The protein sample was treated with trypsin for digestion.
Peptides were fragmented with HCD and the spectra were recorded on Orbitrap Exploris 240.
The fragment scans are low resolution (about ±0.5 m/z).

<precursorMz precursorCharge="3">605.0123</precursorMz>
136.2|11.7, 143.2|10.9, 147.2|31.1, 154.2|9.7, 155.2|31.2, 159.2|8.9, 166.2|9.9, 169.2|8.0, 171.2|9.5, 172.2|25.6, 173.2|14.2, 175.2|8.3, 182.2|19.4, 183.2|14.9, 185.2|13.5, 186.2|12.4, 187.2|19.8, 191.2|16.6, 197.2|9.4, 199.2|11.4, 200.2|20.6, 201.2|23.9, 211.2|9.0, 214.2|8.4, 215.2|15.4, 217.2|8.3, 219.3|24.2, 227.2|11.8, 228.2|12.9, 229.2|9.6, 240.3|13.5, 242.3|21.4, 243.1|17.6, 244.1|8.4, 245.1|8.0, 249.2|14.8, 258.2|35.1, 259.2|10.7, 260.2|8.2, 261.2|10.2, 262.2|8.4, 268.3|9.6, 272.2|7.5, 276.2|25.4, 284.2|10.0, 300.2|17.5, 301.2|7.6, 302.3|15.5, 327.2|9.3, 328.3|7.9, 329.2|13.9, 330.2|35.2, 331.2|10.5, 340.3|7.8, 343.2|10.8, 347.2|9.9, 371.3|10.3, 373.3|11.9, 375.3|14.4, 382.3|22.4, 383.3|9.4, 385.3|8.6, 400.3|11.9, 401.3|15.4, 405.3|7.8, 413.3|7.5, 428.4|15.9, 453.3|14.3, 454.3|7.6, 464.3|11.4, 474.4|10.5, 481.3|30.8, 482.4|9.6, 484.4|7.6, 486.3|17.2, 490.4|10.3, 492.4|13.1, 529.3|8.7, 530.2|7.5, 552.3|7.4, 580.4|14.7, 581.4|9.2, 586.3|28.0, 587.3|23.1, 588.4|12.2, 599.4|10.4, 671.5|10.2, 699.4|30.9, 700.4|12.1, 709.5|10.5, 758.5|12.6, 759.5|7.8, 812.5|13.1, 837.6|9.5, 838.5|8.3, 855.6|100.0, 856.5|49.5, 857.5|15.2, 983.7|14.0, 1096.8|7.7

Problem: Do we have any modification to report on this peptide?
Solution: No.

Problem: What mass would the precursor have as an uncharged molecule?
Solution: Using (m/z − 1.00728) × 3, the mass is 1812.015 Da.

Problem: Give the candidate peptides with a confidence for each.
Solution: QAFAEGLLKPGLNVVEK (very strong)

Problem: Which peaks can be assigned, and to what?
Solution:
| m/z | ion |
|---|---|
| 147.2 | y1 |
| 172.2 | a2 |
| 182.2 | b2-H2O |
| 200.2 | b2 |
| 276.2 | y2 |
| 330.2 | b3-NH3 |
| 347.2 | b3 |
| 375.3 | y3 |
| 400.3 | b4-H2O |
| 401.3 | b4-NH3 |
| 428.4 | y8^2 |
| 474.4 | y4 |
| 492.4 | y9^2 |
| 586.3 | b6-H2O |
| 599.4 | precursor-H2O^3 |
| 699.4 | b7-H2O |
| 700.4 | b7-H2O+i |
| 758.5 | y7 |
| 759.5 | y7+i |
| 855.6 | y8 |
| 856.5 | y8+i |
| 983.7 | y9 |
| 1096.8 | y10 |

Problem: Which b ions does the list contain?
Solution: b2 and b3.